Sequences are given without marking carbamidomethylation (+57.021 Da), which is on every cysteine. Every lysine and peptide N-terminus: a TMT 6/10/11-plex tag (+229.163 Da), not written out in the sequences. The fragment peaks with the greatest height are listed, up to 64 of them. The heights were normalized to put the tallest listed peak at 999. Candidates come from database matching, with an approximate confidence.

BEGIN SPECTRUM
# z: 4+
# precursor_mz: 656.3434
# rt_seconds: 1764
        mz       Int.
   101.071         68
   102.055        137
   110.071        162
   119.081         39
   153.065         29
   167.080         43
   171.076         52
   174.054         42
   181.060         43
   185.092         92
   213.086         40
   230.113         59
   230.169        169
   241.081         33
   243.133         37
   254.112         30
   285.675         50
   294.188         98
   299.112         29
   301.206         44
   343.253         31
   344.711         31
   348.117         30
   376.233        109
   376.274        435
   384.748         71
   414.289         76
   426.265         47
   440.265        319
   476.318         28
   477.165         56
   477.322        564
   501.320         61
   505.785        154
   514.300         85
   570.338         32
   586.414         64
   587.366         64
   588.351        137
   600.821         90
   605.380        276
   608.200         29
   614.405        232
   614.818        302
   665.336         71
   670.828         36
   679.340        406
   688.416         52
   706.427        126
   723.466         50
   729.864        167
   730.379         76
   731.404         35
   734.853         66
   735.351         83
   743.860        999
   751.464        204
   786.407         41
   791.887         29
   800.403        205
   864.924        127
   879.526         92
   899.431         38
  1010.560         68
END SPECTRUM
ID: LTGLHQMW[Dioxidation]EELESTTQTK - 0.90
Chemical formula: C108[13C]8H186N26[15N]2O38S | Mass error: +1.2 ppm | Intensity explained: 81% | Backbone bonds with an ion: 15 of 17 | From protein: Spectrin beta chain (SPTBN1, A0A1D5PJY1) | Position in protein: 1355-1372 | Taxon: Gallus gallus | Precursor neutral mass: 2621.344 Da
Marked peaks: b10²⁺ (743.860), y2 (477.322), y1 (376.274), b9²⁺ (679.340), b6²⁺ (440.265), b8²⁺ (614.818), y3 (605.380), b4 (614.405), b11²⁺ (800.403), b5 (751.464), intact tag (230.169), Imm-H (110.071), b7²⁺ (505.785), Imm-E (102.055), y3-NH3 (588.351), b12²⁺ (864.924), y4 (706.427), b5²⁺ (376.233), y3-H2O²⁺ (294.188), b6 (879.526), b10-NH3²⁺ (735.351), Imm-Q (101.071), b7 (1010.560), b10-H2O²⁺ (734.853), y3-H2O (587.366), a4 (586.414), b3 (501.320), int TQ (230.113), y4-H2O (688.416), a5 (723.466), b13-H2O²⁺ (899.431), int EL (243.133), b9-NH3²⁺ (670.828), b1 (343.253), y4-H2O²⁺ (344.711), int W[Dioxidation]E (348.117), b11-NH3²⁺ (791.887), int MW[Dioxidation]EE (608.200)

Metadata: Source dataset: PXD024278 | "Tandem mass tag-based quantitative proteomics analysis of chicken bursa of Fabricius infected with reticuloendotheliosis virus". The sample analysed here came from Gallus gallus. Sample details: strain: specific-pathogen-free chicken; material: bursa of Fabricius; fraction: 5. The protease used was trypsin. Mass spectrometer: Q Exactive Plus. Fragmentation method: HCD.